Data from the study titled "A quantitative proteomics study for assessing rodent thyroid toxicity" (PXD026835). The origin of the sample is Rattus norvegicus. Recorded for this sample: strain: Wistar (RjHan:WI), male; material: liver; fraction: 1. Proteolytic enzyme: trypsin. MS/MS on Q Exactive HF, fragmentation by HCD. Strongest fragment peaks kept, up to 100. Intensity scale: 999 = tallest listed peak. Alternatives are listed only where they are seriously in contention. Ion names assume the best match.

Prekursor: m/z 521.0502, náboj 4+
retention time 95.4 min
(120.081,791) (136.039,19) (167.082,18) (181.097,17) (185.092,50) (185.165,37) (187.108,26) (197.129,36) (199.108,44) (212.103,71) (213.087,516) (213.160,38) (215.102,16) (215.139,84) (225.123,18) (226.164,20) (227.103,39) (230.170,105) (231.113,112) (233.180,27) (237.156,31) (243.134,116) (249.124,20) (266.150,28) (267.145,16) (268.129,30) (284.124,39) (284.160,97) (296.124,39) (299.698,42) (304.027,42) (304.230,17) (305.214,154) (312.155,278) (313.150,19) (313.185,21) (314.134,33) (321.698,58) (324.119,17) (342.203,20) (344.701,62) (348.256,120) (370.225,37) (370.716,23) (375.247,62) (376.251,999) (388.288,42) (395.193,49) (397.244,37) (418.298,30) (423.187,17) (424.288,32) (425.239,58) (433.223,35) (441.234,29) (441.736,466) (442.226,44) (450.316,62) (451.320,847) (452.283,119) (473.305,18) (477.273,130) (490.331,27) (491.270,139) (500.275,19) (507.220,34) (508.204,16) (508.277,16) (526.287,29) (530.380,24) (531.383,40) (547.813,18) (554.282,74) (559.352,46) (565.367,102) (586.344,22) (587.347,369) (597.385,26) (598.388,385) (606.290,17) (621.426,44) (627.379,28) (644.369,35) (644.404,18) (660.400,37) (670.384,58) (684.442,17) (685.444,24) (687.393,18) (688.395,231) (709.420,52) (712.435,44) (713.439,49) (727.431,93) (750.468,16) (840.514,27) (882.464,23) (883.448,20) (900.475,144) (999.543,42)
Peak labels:
| m/z | ion |
|---|---|
| 451.320 | y1 +K(tmtpro) |
| 226.164 | y1^2+ |
| 598.388 | y2 +F |
| 299.698 | y2^2+ |
| 727.431 | y3 +E |
| 840.514 | y4 +I |
| 376.251 | b1 +(tmtpro)-A |
| 473.305 | b2 +P |
| 587.347 | b3 +N |
| 688.395 | b4 +T |
| 900.475 | b6 +PD |
| 999.543 | b7 +V |
| 709.420 | y3-H2O |
| 670.384 | b4-H2O |
| 882.464 | b6-H2O |
| 883.448 | b6-NH3 |
| 348.256 | a1 |
| 559.352 | a3 |
| 660.400 | a4 |
| 181.097 | internal-TP-H2O |
| 185.092 | internal-PD-CO |
| 185.165 | internal-VL-CO |
| 187.108 | internal-DV-CO |
| 199.108 | internal-TP |
| 212.103 | internal-PN |
| 213.087 | internal-PD |
| 213.160 | internal-VL |
| 215.102 | internal-DV |
| 215.139 | internal-LE-CO |
| 225.123 | internal-LE-H2O |
| 243.134 | internal-LE |
| 296.124 | internal-TPD-H2O |
| 312.155 | internal-PDV |
| 313.150 | internal-PNT |
| 314.134 | internal-TPD |
| 342.203 | internal-VLE |
| 425.239 | internal-PDVL |
| 554.282 | internal-PDVLE |
| 120.081 | immonium F |
| 305.214 | intact tag |
Best match: (tmtpro)-APNTPDVLEIEFK(tmtpro) - very strong
Molecular formula: C83[13C]14H155N17[15N]4O28
Explained intensity: 68%
Backbone bonds with an ion: 10 of 12
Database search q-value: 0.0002
Species: Rattus norvegicus
Observed mass: 2080.172 Da